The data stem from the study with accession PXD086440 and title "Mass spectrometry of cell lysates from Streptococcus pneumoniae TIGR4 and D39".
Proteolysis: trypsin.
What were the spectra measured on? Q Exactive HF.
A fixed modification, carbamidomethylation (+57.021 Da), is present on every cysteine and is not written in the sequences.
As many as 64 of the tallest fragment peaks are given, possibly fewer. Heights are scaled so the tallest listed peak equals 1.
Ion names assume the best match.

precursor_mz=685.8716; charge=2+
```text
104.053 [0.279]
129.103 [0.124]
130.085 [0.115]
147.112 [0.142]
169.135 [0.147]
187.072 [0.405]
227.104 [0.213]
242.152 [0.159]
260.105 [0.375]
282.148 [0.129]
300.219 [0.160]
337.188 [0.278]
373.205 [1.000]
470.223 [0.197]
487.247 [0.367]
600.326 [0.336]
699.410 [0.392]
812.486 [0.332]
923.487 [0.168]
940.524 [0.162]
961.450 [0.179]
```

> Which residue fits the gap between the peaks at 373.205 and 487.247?
Between the peaks lies a gap of 114.042, matching asparagine (N), for which the residue mass is 114.043.

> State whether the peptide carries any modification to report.
None to report.

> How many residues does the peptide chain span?
Residue count: 12.

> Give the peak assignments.
147.112 = y(1), 373.205 = y(3), 487.247 = y(4), 600.326 = y(5), 699.410 = y(6), 812.486 = y(7), 187.072 = b(2), 129.103 = y(1)-H2O, 130.085 = y(1)-NH3, 470.223 = y(4)-NH3, 282.148 = b(3)-H2O, 260.105 = internal MQ, 104.053 = immonium M

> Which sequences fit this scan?
EGIMQLVINPEK, confident

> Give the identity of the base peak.
For m/z 373.205, the assignment is y(3): the last 3 residues (PEK), charge 1+.

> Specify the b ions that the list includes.
b2.

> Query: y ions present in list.
y1, y3, y4, y5, y6 and y7.

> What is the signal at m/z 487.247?
The ion y(4) accounts for m/z 487.247: the last 4 residues (NPEK), charge 1+.